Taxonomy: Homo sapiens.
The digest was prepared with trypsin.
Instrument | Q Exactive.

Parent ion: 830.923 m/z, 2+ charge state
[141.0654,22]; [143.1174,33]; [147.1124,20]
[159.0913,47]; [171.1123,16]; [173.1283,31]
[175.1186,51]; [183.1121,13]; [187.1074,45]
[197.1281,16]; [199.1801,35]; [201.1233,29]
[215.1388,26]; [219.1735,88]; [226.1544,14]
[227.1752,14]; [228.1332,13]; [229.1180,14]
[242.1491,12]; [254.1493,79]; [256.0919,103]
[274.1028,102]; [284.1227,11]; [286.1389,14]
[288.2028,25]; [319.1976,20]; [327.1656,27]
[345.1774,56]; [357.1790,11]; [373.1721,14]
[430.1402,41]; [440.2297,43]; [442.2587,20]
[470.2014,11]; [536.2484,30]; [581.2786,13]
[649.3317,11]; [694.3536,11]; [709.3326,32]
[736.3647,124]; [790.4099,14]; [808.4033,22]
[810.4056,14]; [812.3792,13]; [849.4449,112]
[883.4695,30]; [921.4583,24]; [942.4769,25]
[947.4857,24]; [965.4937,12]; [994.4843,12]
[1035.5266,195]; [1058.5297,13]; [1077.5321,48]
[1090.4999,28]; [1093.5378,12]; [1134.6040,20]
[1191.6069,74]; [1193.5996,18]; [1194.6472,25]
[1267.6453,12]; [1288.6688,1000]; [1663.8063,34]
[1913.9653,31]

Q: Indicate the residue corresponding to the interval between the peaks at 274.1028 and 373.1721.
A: gap=99.0693; residue=valine (V); residue mass=99.0684

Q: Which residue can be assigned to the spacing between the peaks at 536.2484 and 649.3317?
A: The distance between the peaks is 113.0833, which fits the residue mass of leucine or isoleucine (L/I), 113.0841.

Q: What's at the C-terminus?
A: Arginine, written R.

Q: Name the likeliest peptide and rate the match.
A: GTDVPK[Formyl]WISIMTER
ID confidence: 0.90

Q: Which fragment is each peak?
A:
- 141.0654: b2-18
- 159.0913: W immonium
- 173.1283: internal IS-28
- 175.1186: y1
- 183.1121: internal IS-18
- 197.1281: internal VP
- 201.1233: internal IS
- 226.1544: internal PK[Formyl]-28
- 254.1493: internal PK[Formyl]
- 256.0919: b3-18
- 274.1028: b3
- 345.1774: a4
- 373.1721: b4
- 440.2297: internal PK[Formyl]W
- 536.2484: y4
- 649.3317: y5
- 736.3647: y6
- 849.4449: y7
- 1035.5266: y8
- 1191.6069: y9
- 1288.6688: y10

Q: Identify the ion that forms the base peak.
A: The ion observed at m/z 1288.6688 is y10. It represents the last 10 residues (PKWISIMTER), charge 1+.

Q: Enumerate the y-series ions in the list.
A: y1, y4, y5, y6, y7, y8, y9 and y10.

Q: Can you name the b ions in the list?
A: b3 and b4.

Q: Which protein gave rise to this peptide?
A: Annexin A2 (ANXA2, P07355), residues 207 to 220; it is shared, with other genes numbering 1.